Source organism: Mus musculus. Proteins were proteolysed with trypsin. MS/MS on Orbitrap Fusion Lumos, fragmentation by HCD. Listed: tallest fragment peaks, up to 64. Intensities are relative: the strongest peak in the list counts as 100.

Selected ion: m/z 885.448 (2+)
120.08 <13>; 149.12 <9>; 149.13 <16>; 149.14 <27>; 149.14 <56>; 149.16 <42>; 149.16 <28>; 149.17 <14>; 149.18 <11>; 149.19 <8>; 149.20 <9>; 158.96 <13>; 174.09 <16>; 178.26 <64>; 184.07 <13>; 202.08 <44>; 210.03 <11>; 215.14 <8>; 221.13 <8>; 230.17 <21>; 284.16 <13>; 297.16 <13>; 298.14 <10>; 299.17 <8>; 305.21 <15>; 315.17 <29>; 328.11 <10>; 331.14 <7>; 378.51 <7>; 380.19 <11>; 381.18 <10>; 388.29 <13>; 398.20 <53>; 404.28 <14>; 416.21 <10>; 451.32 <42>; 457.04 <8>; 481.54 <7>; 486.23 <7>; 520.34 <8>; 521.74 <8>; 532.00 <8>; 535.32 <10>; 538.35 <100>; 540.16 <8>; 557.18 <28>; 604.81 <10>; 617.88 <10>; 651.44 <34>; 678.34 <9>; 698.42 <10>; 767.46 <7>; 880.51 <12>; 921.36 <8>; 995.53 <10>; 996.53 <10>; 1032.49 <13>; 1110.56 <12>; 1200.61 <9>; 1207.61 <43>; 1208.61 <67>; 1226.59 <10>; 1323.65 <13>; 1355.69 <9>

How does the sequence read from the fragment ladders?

The precursor ion at m/z 885.448 carries charge 2+, so its neutral mass is 1768.881 Da.

y series from the C-terminal end, starting value H2O + H+ (19.018):
y1 451.32: +432.30 = K(+304.21)
y2 538.35: +87.03 = S
y3 651.44: +113.09 = L/I
y5 880.51: +229.07 = a gap that could be D + N
y6 995.53: +115.02 = D
y7 1110.56: +115.03 = D
y8 1207.61: +97.05 = P
Gap between the last y ion and the whole peptide (MH+): 562.28 = residues left unassigned

From the N-terminus, the b series, with one proton (1.007) as its origin:
b2 202.08: +201.07 = a gap that could be N + S
b3 315.17: +113.09 = L/I
b4 416.21: +101.04 = T

b 416.21 plus y 1207.61 differs from the neutral mass plus two protons by 147.08 = F

The steps fix (201.07 Da)LTFPDD(229.07 Da)LSK(+304.21), where a mass stands for residues that they leave open. L stands for leucine or isoleucine, which have the same mass.

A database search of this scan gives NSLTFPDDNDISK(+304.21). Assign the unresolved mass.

201.07: NS, 201.075 by calculation
229.07: ND, 229.070 by calculation
The whole peptide comes to 1768.880 Da, against 1768.881 measured.

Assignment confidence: 0.99
Interpreted peaks: Imm-F (120.08) | a2 (174.09) | b2-H2O (184.07) | b2 (202.08) | b3-H2O (297.16) | b3-NH3 (298.14) | tag ion (305.21) | b3 (315.17) | internal PDD (328.11) | b4-H2O (398.20) | b4 (416.21) | y1 (451.32) | y2-H2O (520.34) | y2 (538.35) | internal PDDND (557.18) | y3 (651.44) | y5 (880.51) | y6 (995.53) | y6 M+1 (996.53) | y7 (1110.56) | y8 (1207.61)